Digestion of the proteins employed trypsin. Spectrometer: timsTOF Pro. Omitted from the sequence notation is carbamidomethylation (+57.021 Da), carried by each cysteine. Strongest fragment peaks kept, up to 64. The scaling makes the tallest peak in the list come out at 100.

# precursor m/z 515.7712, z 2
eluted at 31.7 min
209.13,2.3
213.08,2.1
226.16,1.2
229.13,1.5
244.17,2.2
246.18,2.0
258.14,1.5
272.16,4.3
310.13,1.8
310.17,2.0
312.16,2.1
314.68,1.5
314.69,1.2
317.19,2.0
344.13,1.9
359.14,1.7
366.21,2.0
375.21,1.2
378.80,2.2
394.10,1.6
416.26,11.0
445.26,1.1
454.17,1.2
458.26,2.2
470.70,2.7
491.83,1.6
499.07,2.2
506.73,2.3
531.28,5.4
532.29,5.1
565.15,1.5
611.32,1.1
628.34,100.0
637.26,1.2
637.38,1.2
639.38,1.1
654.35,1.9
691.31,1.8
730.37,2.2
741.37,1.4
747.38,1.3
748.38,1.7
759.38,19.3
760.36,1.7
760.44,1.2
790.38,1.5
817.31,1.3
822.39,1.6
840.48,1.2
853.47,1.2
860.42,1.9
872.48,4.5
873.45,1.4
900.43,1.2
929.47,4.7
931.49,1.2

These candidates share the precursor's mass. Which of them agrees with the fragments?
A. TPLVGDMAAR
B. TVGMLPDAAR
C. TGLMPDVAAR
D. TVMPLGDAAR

C = TGLMPDVAAR.

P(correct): 0.99
Ion assignments: 628.34 = y_6, 759.38 = y_7, 416.26 = y_4, 531.28 = y_5, 929.47 = y_9, 872.48 = y_8, 272.16 = b_3, 244.17 = a_3, 213.08 = internal-PD, 312.16 = internal-PDV, 317.19 = y_3, 229.13 = y_2-NH3, 314.68 = y_6++, 741.37 = y_7-H2O, 611.32 = y_6-NH3